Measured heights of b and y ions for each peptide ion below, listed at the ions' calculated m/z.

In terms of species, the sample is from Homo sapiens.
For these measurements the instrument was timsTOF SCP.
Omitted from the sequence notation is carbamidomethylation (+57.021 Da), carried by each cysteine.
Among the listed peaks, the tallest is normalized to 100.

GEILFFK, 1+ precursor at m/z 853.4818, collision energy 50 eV
1. 294.1812[18] = y2
2. 300.1554[100] = b3
3. 413.2395[31] = b4
4. 441.2496[93] = y3
5. 554.3337[19] = y4
6. 560.3079[33] = b5
7. 667.4178[25] = y5
8. 707.3763[37] = b6
9. 796.4603[37] = y6

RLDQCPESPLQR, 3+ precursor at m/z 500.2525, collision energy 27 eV
1. 257.1608[97] = y4^2+
2. 270.1924[33] = b2
3. 303.1775[37] = y2
4. 337.1580[61] = b5^2+
5. 385.2194[53] = b3
6. 416.2616[37] = y3
7. 493.7398[88] = y8^2+
8. 513.2780[68] = b4
9. 513.3143[85] = y4
10. 600.3464[67] = y5
11. 673.3086[100] = b5
12. 729.3890[37] = y6
13. 826.4418[75] = y7
14. 899.4040[56] = b7
15. 986.4360[27] = b8

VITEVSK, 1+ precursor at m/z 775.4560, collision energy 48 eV
1. 234.1448[82] = y2
2. 314.2074[100] = b3
3. 333.2133[70] = y3
4. 443.2500[79] = b4
5. 462.2558[71] = y4
6. 542.3184[83] = b5
7. 563.3035[91] = y5
8. 676.3876[67] = y6

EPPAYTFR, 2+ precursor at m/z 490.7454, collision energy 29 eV
1. 322.1874[80] = y2
2. 423.2350[100] = y3
3. 586.2984[67] = y4
4. 657.3355[45] = y5
5. 754.3882[77] = y6

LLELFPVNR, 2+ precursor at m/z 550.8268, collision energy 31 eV
1. 227.1754[45] = b2
2. 356.2180[39] = b3
3. 388.2303[42] = y3
4. 469.3021[27] = b4
5. 485.2831[88] = y4
6. 632.3515[72] = y5
7. 745.4355[60] = y6
8. 874.4781[100] = y7
9. 987.5622[28] = y8

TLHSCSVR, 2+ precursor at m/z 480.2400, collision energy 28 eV
1. 215.1390[93] = b2
2. 352.1979[33] = b3
3. 361.2194[49] = y3
4. 439.2299[55] = b4
5. 521.2501[48] = y4
6. 608.2820[100] = y5
7. 745.3410[81] = y6
8. 858.4250[62] = y7

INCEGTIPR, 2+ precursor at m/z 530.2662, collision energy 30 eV
1. 272.1717[81] = y2
2. 385.2558[71] = y3
3. 388.1649[56] = b3
4. 543.3250[71] = y5
5. 672.3675[100] = y6
6. 675.2767[53] = b6
7. 788.3607[26] = b7
8. 832.3982[80] = y7
9. 946.4411[88] = y8

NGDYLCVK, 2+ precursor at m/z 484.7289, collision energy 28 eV
1. 406.2119[45] = y3
2. 519.2960[100] = y4
3. 682.3593[76] = y5
4. 797.3862[29] = y6
5. 854.4077[62] = y7

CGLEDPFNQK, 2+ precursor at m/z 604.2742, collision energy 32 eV
1. 218.0594[17] = b2
2. 275.1714[16] = y2
3. 331.1435[46] = b3
4. 389.2143[28] = y3
5. 460.1860[20] = b4
6. 536.2827[13] = y4
7. 575.2130[30] = b5
8. 633.3355[100] = y5
9. 672.2657[16] = b6
10. 748.3624[44] = y6
11. 819.3342[9] = b7
12. 877.4050[49] = y7
13. 933.3771[10] = b8
14. 990.4891[13] = y8
15. 1047.5105[14] = y9
16. 1061.4357[23] = b9